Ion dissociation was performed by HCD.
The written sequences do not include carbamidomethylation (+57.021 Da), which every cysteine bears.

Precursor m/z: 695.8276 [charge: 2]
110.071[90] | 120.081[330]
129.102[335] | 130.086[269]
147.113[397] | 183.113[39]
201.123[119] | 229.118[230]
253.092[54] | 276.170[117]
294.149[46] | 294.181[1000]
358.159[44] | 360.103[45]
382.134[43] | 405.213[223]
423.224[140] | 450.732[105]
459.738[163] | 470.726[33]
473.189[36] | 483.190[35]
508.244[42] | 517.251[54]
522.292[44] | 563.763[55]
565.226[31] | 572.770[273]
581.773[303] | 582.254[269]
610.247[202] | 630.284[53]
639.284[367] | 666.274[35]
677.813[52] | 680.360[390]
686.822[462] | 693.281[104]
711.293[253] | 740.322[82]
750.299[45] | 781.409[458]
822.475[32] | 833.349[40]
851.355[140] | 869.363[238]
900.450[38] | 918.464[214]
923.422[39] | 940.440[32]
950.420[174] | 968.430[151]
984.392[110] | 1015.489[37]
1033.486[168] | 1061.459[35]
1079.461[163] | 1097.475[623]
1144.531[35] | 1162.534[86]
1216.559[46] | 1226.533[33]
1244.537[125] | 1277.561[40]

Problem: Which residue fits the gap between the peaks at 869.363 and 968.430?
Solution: That is a gap of 99.067, so it matches valine (V) (residue mass 99.068).

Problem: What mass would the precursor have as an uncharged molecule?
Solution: By the relation M = (m/z − 1.00728) × 2, M is 1389.641 Da.

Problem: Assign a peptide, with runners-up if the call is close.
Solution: LDEDHTGTVEFK
Probability correct: 99%

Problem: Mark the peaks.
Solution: 147.113 y1 | 294.181 y2 | 423.224 y3 | 522.292 y4 | 680.360 y6 | 781.409 y7 | 918.464 y8 | 459.738 y8^2 | 1033.486 y9 | 517.251 y9^2 | 1162.534 y10 | 581.773 y10^2 | 1277.561 y11 | 639.284 y11^2 | 229.118 b2 | 358.159 b3 | 473.189 b4 | 610.247 b5 | 711.293 b6 | 869.363 b8 | 968.430 b9 | 1097.475 b10 | 1244.537 b11 | 129.102 y1-18 | 130.086 y1-17 | 276.170 y2-18 | 405.213 y3-18 | 900.450 y8-18 | 450.732 y8-18^2 | 1015.489 y9-18 | 508.244 y9-18^2 | 1144.531 y10-18 | 572.770 y10-18^2 | 630.284 y11-18^2 | 693.281 b6-18 | 750.299 b7-18 | 851.355 b8-18 | 950.420 b9-18 | 1079.461 b10-18 | 1226.533 b11-18 | 201.123 a2 | 582.254 a5 | 940.440 a9 | 686.822 prec-18^2 | 253.092 int. DH | 360.103 int. DED | 382.134 int. EDH | 110.071 imm. H | 120.081 imm. F

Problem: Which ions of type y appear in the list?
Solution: y1, y2, y3, y4, y6, y7, y8, y9, y10 and y11.

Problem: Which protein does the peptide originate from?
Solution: Cornulin (CRNN, Q9UBG3), residues 61 to 72.

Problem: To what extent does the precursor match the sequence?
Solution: The theoretical m/z is 695.8279, which gives an error of -0.4 ppm.

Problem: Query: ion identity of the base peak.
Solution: You are looking at y2 at m/z 294.181, which corresponds to the last 2 residues (FK), charge 1+.